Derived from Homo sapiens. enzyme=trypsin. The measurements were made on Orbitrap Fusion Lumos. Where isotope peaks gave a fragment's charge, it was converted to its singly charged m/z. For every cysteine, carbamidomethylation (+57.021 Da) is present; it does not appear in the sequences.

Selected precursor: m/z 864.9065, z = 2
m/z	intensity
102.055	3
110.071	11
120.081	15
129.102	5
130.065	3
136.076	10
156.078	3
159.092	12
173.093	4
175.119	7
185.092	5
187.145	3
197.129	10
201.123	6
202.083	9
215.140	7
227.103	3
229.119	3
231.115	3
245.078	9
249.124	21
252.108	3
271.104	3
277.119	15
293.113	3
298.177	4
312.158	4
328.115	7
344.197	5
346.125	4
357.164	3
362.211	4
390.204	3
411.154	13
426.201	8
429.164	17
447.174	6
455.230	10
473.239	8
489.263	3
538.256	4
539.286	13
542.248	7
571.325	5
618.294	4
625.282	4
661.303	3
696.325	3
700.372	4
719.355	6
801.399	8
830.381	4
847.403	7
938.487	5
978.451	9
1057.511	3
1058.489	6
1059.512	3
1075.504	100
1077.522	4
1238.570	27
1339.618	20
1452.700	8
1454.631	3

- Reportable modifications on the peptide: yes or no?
  Modifications to report: none.

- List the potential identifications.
  - EFLTYPMQTEWQR, 99%

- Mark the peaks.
  a1 (102.06) | F immonium (120.08) | Y immonium (136.08) | W immonium (159.09) | y1 (175.12) | internal-LT-CO (187.15) | internal-LT-H2O (197.13) | internal-LT (215.14) | a2 (249.12) | b2 (277.12) | internal-PMQ (357.16) | a3 (362.21) | b3 (390.20) | b4-H2O (473.24) | y3 (489.26) | y8(2+) (538.26) | y10-H2O(2+) (661.30) | y5 (719.36) | y6-NH3 (830.38) | y6 (847.40) | y7 (978.45) | y8 (1075.50) | y9 (1238.57) | y10 (1339.62) | y11 (1452.70)

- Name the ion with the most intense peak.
  The identity of the m/z 1075.504 peak is y8: the last 8 residues (PMQTEWQR), charge 1+.